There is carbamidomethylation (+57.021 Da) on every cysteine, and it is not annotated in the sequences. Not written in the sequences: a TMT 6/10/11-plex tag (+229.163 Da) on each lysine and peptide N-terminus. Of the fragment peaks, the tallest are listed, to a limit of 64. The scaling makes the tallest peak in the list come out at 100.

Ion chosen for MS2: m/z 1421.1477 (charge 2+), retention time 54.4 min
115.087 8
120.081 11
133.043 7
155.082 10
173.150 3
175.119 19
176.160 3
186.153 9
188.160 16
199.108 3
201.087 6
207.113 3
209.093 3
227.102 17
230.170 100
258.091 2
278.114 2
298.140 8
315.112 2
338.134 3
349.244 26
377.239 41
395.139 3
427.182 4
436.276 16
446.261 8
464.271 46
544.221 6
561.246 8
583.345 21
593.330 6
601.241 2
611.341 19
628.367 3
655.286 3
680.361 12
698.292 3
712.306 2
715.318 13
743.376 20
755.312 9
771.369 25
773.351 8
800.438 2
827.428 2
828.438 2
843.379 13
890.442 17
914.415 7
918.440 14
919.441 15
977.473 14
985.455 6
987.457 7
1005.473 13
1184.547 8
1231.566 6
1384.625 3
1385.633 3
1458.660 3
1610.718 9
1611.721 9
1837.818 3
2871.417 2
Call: FSFCFSPEPEAEAQAAAGPGPCER 0.99
Modified residues: only the fixed ones; Formula: C121[13C]4H182N31[15N]O40S2; Calculated mass: 2840.2737 Da; Precursor mass error: +2.5 ppm; Backbone bonds with an ion: 15 of 23; Organism: Mus musculus; Order not fixed by the main ion series: P7-E8, P9-E10, A11-E12, A13-Q14, A17-G18, P19-G20, P21-E23
Assigned peaks: 175.119 is y1, 561.246 is y4, 715.318 is y6, 843.379 is y8, 914.415 is y9, 985.455 is y10, 1184.547 is y12, 1384.625 is y14, 1610.718 is y16, 377.239 is b1, 464.271 is b2, 611.341 is b3, 771.369 is b4, 918.440 is b5, 1005.473 is b6, 1231.566 is b8, 544.221 is y4-17, 601.241 is y5-17, 698.292 is y6-17, 755.312 is y7-17, 446.261 is b2-18, 593.330 is b3-18, 987.457 is b6-18, 349.244 is a1, 436.276 is a2, 583.345 is a3, 743.376 is a4, 890.442 is a5, 977.473 is a6, 155.082 is int. GP, 199.108 is int. PE-28, 201.087 is int. EA, 209.093 is int. PE-18, 227.102 is int. PE, 258.091 is int. PC, 298.140 is int. PEA, 315.112 is int. GPC, 395.139 is int. SFC, 427.182 is int. EPEA, 120.081 is Imm-F, 133.043 is Imm-C(cam), 230.170 is cleaved tag, 919.441 is b5 M+1, 1385.633 is y14 M+1, 1611.721 is y16 M+1

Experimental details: This one is from Mus musculus. Sample details: strain: C57BL/6 background; material: tibialis anterior muscle; health: mixed: healthy and Duchenne muscular dystrophy models; multiplexed genotypes: wild type, mdx, mdx52 (3 mice each); fraction: IEF fraction 27. Cleaved with trypsin. These are HCD spectra acquired on Q Exactive.